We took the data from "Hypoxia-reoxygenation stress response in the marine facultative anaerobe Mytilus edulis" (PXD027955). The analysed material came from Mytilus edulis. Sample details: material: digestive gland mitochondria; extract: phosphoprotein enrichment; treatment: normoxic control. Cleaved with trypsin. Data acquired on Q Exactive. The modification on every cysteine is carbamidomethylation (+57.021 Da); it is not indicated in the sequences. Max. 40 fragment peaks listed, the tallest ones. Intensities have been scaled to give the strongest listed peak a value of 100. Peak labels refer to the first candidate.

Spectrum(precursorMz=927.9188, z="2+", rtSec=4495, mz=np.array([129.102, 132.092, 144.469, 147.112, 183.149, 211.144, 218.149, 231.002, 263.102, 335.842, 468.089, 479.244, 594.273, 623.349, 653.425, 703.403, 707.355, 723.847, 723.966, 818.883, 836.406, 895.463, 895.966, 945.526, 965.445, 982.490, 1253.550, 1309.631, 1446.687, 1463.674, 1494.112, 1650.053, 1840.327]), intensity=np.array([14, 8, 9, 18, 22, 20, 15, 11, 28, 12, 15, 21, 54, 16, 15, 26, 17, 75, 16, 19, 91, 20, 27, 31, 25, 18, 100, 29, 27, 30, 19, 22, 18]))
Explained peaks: 129.10 y1-H2O | 147.11 y1 | 183.15 internal PL-CO | 211.14 internal PL | 218.15 y2 | 263.10 b2 | 479.24 y5 | 594.27 y6 | 707.36 y7 | 836.41 y8 | 965.45 y9 | 1253.55 y12 | 1463.67 y14
Putative IDs:
  FDEPLSNSEEIDSSSAK (confidence 99%)
Calculated monoisotopic mass: 1853.8167 Da
Matched intensity: 51%
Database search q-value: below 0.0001
Protein: Fatty acyl-CoA reductase (MEDL_39053, A0A8S3T3I4)
Protein positions: 121-137
Stretches of unproven order: F1-D2, P4-L5, S6-S8